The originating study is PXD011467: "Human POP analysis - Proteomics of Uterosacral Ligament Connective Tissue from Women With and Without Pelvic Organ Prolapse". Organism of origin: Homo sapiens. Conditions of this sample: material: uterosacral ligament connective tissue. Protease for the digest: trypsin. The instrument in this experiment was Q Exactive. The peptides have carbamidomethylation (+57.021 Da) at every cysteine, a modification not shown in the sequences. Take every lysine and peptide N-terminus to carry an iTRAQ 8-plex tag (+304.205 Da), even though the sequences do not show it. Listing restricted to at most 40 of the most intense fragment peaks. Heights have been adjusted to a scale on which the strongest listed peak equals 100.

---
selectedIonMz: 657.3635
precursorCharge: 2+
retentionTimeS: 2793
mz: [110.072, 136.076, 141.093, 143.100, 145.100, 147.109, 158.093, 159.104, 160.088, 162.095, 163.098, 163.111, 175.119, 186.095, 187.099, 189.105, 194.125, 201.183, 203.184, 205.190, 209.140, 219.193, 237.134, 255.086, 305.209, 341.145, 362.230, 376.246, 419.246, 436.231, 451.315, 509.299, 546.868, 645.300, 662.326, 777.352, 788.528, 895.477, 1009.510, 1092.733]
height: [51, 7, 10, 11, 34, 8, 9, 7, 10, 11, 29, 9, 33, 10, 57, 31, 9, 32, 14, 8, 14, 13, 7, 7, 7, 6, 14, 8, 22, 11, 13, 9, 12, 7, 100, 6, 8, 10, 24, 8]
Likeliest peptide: GFVTADMIR (very likely, 90%)
Molecular formula: C51[13C]7H96N15[15N]O16S | Monoisotopic mass: 1312.7116 Da | Precursor mass error: +0.6 ppm | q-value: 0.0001 | Species: Homo sapiens | Neutral mass: 1312.712 Da | Order taken from the database: V3-D6, M7-I8
Identified fragments: 175.119: y1, 419.246: y3, 362.230: b1, 895.477: b6, 509.299: b2, 158.093: y1-NH3, 305.209: intact tag